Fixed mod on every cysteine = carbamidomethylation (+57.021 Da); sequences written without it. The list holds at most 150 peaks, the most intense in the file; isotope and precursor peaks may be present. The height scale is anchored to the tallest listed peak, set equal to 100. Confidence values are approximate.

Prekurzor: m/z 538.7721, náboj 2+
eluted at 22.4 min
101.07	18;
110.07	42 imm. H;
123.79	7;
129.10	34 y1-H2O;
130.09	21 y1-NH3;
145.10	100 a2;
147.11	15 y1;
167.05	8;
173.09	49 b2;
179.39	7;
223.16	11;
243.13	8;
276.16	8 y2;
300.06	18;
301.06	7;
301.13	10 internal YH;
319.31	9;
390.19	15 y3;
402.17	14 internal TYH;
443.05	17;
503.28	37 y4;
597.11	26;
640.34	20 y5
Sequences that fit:
1. TATYHINEK, 0.99
Mods: none; Calculated monoisotopic mass: 1075.5298 Da; Bonds covered: 6 of 8; Source protein: Solute-binding protein family 5 domain-containing protein (HMPREF9195_01701, A0AA87NNS8); Location: 118-126; Order not fixed by the main ion series: T1-A2, T3-Y4

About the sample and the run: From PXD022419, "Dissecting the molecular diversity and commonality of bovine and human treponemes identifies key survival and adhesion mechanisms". Sample conditions: material: cell pellet. Protease for the digest: trypsin. Instrument | Q Exactive.